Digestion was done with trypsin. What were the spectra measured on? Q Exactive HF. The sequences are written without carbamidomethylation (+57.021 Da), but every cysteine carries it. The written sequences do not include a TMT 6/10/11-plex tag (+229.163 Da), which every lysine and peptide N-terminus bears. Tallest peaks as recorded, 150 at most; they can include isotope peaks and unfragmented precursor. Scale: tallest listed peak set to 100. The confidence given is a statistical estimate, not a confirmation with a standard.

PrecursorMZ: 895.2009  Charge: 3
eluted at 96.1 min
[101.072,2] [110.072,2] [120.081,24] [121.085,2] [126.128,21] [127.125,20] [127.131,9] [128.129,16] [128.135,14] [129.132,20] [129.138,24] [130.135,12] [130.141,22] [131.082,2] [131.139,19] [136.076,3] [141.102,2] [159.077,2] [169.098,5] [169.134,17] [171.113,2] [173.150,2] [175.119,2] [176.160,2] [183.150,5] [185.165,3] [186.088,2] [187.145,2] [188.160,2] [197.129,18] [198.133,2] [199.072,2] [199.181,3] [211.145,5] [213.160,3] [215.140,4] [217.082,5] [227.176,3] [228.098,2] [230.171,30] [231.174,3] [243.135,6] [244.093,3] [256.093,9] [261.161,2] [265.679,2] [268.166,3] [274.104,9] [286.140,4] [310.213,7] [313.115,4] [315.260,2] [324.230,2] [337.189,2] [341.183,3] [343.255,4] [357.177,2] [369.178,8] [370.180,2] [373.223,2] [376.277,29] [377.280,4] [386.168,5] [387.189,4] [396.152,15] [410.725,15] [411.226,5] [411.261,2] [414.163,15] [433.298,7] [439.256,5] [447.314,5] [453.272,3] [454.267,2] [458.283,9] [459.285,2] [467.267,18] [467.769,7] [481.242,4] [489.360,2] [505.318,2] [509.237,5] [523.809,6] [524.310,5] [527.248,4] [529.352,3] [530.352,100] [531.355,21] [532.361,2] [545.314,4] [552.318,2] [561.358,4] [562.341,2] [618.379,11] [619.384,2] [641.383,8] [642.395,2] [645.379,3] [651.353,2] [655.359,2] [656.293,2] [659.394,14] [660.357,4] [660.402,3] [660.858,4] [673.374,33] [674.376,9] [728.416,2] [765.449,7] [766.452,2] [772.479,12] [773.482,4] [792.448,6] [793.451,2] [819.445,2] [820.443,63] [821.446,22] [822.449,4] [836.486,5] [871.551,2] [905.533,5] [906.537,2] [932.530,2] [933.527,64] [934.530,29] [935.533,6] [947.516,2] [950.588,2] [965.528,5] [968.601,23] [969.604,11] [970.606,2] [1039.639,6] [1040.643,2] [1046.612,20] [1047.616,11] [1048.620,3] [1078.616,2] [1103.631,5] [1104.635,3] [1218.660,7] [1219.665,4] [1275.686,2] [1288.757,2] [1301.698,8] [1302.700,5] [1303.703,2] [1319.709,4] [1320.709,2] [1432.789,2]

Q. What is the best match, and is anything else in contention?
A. IDSQFLIGDTLLVAPVLEPGK
Certainty: confident

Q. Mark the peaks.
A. 101.072 (imm. Q) | 120.081 (imm. F) | 121.085 (imm. F M+1) | 126.128 (reporter) | 127.125 (reporter) | 127.131 (reporter) | 128.129 (reporter) | 128.135 (reporter) | 129.132 (reporter) | 129.138 (reporter) | 130.135 (reporter) | 130.141 (reporter) | 131.139 (reporter) | 141.102 (int(AP-CO)) | 169.098 (int(AP)) | 169.134 (int(PV-CO)) | 171.113 (int(IG)) | 185.165 (int(LV-CO)) | 187.145 (int(TL-CO)) | 197.129 (int(PV)) | 198.133 (int(PV) M+1) | 199.072 (int(DT-H2O)) | 199.181 (int(LI-CO)) | 213.160 (int(LV)) | 215.140 (int(TL)) | 217.082 (int(DT)) | 227.176 (int(LI)) | 230.171 (cleaved tag) | 231.174 (cleaved tag M+1) | 243.135 (int(LE)) | 256.093 (int(GDT-H2O)) | 261.161 (int(FL)) | 265.679 (y3^2) | 268.166 (int(VAP)) | 274.104 (int(GDT)) | 286.140 (int(IGD)) | 310.213 (int(PVL)) | 315.260 (a1) | 343.255 (b1) | 376.277 (y1) | 377.280 (y1 M+1) | 387.189 (int(IGDT)) | 433.298 (y2) | 439.256 (int(PVLE)) | 458.283 (b2) | 459.285 (b2 M+1) | 530.352 (y3) | 531.355 (y3 M+1) | 532.361 (y3 M+2) | 545.314 (b3) | 641.383 (y4-H2O) | 645.379 (a4) | 655.359 (b4-H2O) | 659.394 (y4) | 660.402 (y4 M+1) | 673.374 (b4) | 674.376 (b4 M+1) | 772.479 (y5) | 773.482 (y5 M+1) | 792.448 (a5) | 793.451 (a5 M+1) | 820.443 (b5) | 821.446 (b5 M+1) | 822.449 (b5 M+2) | 871.551 (y6) | 905.533 (a6) | 906.537 (a6 M+1) | 933.527 (b6) | 934.530 (b6 M+1) | 935.533 (b6 M+2) | 950.588 (y7-H2O) | 968.601 (y7) | 969.604 (y7 M+1) | 970.606 (y7 M+2) | 1039.639 (y8) | 1040.643 (y8 M+1) | 1046.612 (b7) | 1047.616 (b7 M+1) | 1048.620 (b7 M+2) | 1103.631 (b8) | 1104.635 (b8 M+1) | 1218.660 (b9) | 1219.665 (b9 M+1) | 1301.698 (b10-H2O) | 1302.700 (b10-H2O M+1) | 1303.703 (b10-H2O M+2) | 1319.709 (b10) | 1320.709 (b10 M+1) | 1432.789 (b11)